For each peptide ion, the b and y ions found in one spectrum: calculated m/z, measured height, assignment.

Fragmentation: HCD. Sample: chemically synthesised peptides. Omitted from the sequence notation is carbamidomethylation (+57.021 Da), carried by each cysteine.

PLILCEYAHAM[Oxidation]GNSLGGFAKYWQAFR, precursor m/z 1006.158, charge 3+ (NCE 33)
175.119: 20 <y1>
211.144: 100 <b2>
322.187: 5 <y2>
324.228: 48 <b3>
393.224: 11 <y3>
437.312: 7 <b4>
499.764: 6 <y7²⁺>
521.283: 12 <y4>
535.283: 5 <y8²⁺>
665.838: 5 <y11²⁺>
707.362: 24 <y5>
787.361: 4 <b14²⁺>
851.428: 6 <y15²⁺>
870.426: 33 <y6>
889.449: 8 <b7>
960.486: 11 <b8>
998.521: 20 <y7>
1028.994: 9 <y18²⁺>
1064.513: 4 <y19²⁺>
1069.558: 19 <y8>
1097.545: 6 <b9>
1146.044: 4 <y20²⁺>
1216.626: 4 <y9>
1273.648: 14 <y10>
1290.581: 11 <y22²⁺>
1315.617: 16 <b11>
1330.669: 41 <y11>
1347.123: 5 <y23²⁺>
1348.143: 6 <b24²⁺>
1403.665: 6 <y24²⁺>
1443.753: 11 <y12>
1530.785: 7 <y13>
1701.850: 10 <y15>

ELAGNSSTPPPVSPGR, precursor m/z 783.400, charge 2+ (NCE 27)
243.134: 5 <b2>
314.171: 2 <b3>
329.193: 17 <y3>
403.730: 10 <y8²⁺>
416.225: 15 <y4>
485.235: 3 <b5>
572.267: 4 <b6>
612.346: 6 <y6>
659.299: 1 <b7>
662.336: 3 <y14²⁺>
709.399: 12 <y7>
760.347: 5 <b8>
806.452: 100 <y8>
907.500: 13 <y9>
994.532: 12 <y10>
1081.564: 10 <y11>
1150.574: 1 <b12>
1195.607: 3 <y12>
1237.606: 1 <b13>
1252.628: 5 <y13>
1323.665: 2 <y14>

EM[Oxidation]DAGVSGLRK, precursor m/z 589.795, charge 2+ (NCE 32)
147.113: 4 <y1>
277.085: 13 <b2>
303.214: 7 <y2>
330.214: 2 <y6²⁺>
358.724: 6 <y7²⁺>
392.112: 8 <b3>
394.243: 22 <y8²⁺>
416.298: 3 <y3>
451.756: 11 <y9²⁺>
463.149: 3 <b4>
473.319: 23 <y4>
520.171: 3 <b5>
525.274: 13 <y10²⁺>
560.352: 100 <y5>
619.239: 2 <b6>
659.420: 25 <y6>
716.441: 94 <y7>
787.478: 35 <y8>
902.505: 57 <y9>
1032.478: 2 <b10>

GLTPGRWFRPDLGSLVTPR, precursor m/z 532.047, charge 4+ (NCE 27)
136.589: 1 <y2²⁺>
171.113: 13 <b2>
175.119: 9 <y1>
187.113: 6 <y3²⁺>
236.648: 6 <y4²⁺>
272.172: 25 <y2>
293.190: 3 <y5²⁺>
336.706: 2 <y6²⁺>
373.219: 76 <y3>
472.288: 86 <y4>
485.261: 2 <b13³⁺>
514.272: 2 <b14³⁺>
527.798: 12 <y10²⁺>
585.372: 9 <y5>
618.672: 91 <b17³⁺>
642.336: 15 <b11²⁺>
652.359: 100 <y17³⁺>
672.404: 3 <y6>
698.878: 4 <b12²⁺>
727.389: 23 <b13²⁺>
770.905: 93 <b14²⁺>
827.447: 70 <b15²⁺>
876.981: 9 <b16²⁺>

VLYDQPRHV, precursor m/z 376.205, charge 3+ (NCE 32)
118.086: 7 <y1>
213.160: 7 <b2>
254.653: 2 <y4²⁺>
255.145: 14 <y2>
318.682: 2 <y5²⁺>
376.196: 7 <y6²⁺>
411.246: 8 <y3>
457.728: 13 <y7²⁺>
508.299: 100 <y4>
514.270: 2 <y8²⁺>
636.358: 56 <y5>
716.361: 2 <b6>
751.385: 79 <y6>
914.448: 20 <y7>

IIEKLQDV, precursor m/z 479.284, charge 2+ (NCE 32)
118.086: 28 <y1>
227.175: 27 <b2>
233.113: 14 <y2>
356.218: 4 <b3>
361.172: 20 <y3>
420.745: 3 <b7²⁺>
422.742: 3 <y7²⁺>
474.256: 12 <y4>
484.313: 26 <b4>
597.397: 7 <b5>
602.351: 28 <y5>
725.456: 4 <b6>
731.393: 100 <y6>
840.483: 8 <b7>
844.477: 41 <y7>